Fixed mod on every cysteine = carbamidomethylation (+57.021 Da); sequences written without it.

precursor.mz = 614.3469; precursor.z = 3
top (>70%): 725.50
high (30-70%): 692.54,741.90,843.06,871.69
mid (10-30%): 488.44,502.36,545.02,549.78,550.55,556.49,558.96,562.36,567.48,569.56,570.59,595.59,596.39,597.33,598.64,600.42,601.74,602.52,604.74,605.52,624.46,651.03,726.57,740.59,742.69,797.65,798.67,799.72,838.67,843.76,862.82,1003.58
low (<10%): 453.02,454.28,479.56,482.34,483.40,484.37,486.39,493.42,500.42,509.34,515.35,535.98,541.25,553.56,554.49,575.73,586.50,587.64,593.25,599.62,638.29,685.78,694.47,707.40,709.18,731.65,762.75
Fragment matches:
* 454.28 = y4
* 567.48 = y5 +I
* 624.46 = y6 +G
* 725.50 = y7 +T
* 838.67 = y8 +I
* 554.49 = y10^2 +RL
* 692.54 = y12^2 +FE
* 741.90 = y13^2 +V
* 843.06 = y15^2 +SD
* 871.69 = y16^2 +G
* 1003.58 = b9
* 502.36 = b9^2
* 558.96 = b10^2 +I
* 694.47 = b13^2 +TGI
* 798.67 = b15^2 +AH
* 707.40 = y7-H2O
* 726.57 = y7+i
Likeliest peptide: VGSDVFERLITGIAHVK
Match probability: 99%
Mods: none | Intensity explained: 46% | Bonds covered: 11 of 16 | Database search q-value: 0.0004 | Precursor neutral mass: 1840.019 Da

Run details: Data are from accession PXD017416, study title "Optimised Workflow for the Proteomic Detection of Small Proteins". The sample material stems from Bacillus subtilis subsp. subtilis str. 168. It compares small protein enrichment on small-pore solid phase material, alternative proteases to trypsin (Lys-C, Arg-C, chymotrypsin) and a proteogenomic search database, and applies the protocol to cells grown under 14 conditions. Experimental condition: strain: 168 trp+; material: cells (intracellular proteins); extract: Lys-C digest; method: LTQ Orbitrap Elite, CID. Protease: trypsin. Fragmentation: CID. Fragment tolerance: 0.5 m/z.